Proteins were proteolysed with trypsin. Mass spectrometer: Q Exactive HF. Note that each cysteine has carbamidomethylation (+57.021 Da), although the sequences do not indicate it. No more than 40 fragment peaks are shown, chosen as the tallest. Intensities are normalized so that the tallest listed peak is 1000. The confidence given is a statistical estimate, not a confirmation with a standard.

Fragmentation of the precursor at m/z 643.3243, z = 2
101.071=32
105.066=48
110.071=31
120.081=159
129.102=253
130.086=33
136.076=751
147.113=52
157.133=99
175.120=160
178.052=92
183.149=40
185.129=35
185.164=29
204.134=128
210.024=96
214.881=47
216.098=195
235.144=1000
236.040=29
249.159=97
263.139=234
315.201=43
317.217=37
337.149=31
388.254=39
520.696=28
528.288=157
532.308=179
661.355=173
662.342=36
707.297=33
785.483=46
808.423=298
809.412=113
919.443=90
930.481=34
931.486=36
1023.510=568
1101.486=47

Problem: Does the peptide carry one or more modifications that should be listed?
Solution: Negative.

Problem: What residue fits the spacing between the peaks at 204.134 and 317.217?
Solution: Gap: 113.083 | Match: leucine or isoleucine (L/I) | Residue mass: 113.084

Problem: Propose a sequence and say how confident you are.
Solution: YVSQFEGSALGK - 0.99

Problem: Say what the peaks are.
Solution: a2 (235.144), Y immonium (136.076), y10 (1023.510), y8 (808.423), y1-H2O (129.102), b2 (263.139), int SQ (216.098), y6 (532.308), y7 (661.355), F immonium (120.081), y2 (204.134), int AL-CO (157.133), y9-NH3 (919.443), y1 (147.113), y4 (388.254), y3 (317.217), int AL (185.129), y1-NH3 (130.086), Q immonium (101.071)